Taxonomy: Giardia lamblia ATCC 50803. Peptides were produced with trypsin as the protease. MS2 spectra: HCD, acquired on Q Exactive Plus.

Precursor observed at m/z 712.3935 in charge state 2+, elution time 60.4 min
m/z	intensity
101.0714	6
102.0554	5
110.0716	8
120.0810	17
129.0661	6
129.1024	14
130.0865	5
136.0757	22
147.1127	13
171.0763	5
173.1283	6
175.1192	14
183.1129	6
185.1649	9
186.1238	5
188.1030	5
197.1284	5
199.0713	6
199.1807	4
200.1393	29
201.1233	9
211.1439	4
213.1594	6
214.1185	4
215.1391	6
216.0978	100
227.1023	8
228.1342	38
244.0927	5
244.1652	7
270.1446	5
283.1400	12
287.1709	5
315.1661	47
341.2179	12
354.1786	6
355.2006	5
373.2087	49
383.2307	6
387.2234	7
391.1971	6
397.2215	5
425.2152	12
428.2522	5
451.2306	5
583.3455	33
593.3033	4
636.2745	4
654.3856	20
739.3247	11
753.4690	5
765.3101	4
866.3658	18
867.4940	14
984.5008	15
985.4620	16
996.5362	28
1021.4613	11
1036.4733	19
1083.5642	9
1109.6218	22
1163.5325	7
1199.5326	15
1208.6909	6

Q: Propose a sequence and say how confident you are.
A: TNVIENVAPLPEK - high, 99%

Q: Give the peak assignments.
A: b(2)+ = 216.0978, y(3)+ = 373.2087, b(3)+ = 315.1661, y(5)+ = 583.3455, y(9)+ = 996.5362, y(10)+ = 1109.6218, y(6)+ = 654.3856, y(1)-H2O+ = 129.1024, y(8)+ = 867.4940, y(1)+ = 147.1127, int(VI-CO) = 185.1649, int(PE) = 227.1023, y(11)+ = 1208.6909, int(VI) = 213.1594, b(2)-NH3+ = 199.0713, a(3)+ = 287.1709, b(4)+ = 428.2522, y(1)-NH3+ = 130.0865, int(NV-CO) = 186.1238, Imm-E = 102.0554, y(3)-H2O+ = 355.2006, a(2)+ = 188.1030, int(EN) = 244.0927, int(NV) = 214.1185, int(PL) = 211.1439

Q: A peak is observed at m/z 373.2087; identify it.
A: The peak at m/z 373.2087 belongs to y(3)+, i.e. the last 3 residues (PEK), charge 1+.

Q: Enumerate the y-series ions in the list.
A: y1, y3, y5, y6, y8, y9, y10 and y11.

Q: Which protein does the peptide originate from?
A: Uncharacterized protein (GL50803_00137753, A8BYT7, Giardia intestinalis), residues 209 to 221.